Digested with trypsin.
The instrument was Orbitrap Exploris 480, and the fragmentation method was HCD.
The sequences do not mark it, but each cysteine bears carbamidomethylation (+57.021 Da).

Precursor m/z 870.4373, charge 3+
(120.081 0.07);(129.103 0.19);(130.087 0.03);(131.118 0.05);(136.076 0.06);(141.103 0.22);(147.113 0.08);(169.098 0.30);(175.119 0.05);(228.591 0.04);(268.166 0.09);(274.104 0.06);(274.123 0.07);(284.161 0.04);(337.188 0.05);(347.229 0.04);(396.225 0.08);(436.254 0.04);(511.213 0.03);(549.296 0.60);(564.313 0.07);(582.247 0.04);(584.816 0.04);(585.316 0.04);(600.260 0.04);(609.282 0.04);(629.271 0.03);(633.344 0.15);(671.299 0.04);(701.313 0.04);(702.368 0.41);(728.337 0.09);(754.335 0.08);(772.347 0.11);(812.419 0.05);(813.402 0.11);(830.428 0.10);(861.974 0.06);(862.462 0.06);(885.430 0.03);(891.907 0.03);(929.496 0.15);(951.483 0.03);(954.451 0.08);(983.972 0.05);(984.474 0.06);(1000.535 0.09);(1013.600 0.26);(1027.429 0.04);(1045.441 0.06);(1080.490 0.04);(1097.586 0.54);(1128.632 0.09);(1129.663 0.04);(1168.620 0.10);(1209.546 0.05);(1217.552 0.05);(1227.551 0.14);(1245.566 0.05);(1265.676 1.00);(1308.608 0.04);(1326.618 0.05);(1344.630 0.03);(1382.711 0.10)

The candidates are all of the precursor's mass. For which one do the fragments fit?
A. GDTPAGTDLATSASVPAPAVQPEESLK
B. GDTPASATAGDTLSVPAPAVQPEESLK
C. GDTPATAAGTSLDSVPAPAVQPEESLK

Option B: GDTPASATAGDTLSVPAPAVQPEESLK. A count of matched b and y ions gives 16 for A, 19 for B and 15 for C.

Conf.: very high
Fragment matches: {"y1": 147.113, "y3": 347.229, "y6": 702.368, "y7": 830.428, "y8": 929.496, "y9": 1000.535, "y10": 1097.586, "y10(2+)": 549.296, "y11": 1168.620, "y11(2+)": 584.816, "y12": 1265.676, "y12(2+)": 633.344, "b3": 274.104, "b7": 600.260, "b8": 701.313, "b9": 772.347, "b12": 1045.441, "b14": 1245.566, "b15": 1344.630, "y1-H2O": 129.103, "y1-NH3": 130.087, "y7-H2O": 812.419, "y7-NH3": 813.402, "b6-H2O": 511.213, "b7-H2O": 582.247, "b9-H2O": 754.335, "b12-H2O": 1027.429, "b14-H2O": 1227.551, "b15-H2O": 1326.618, "internal PA-CO": 141.103, "internal PA": 169.098, "internal VPA": 268.166, "internal SVP": 284.161, "internal PAPA": 337.188, "internal PAVQ": 396.225, "internal PAPAV": 436.254, "internal PAPAVQ": 564.313, "y11(2+) M+1": 585.316}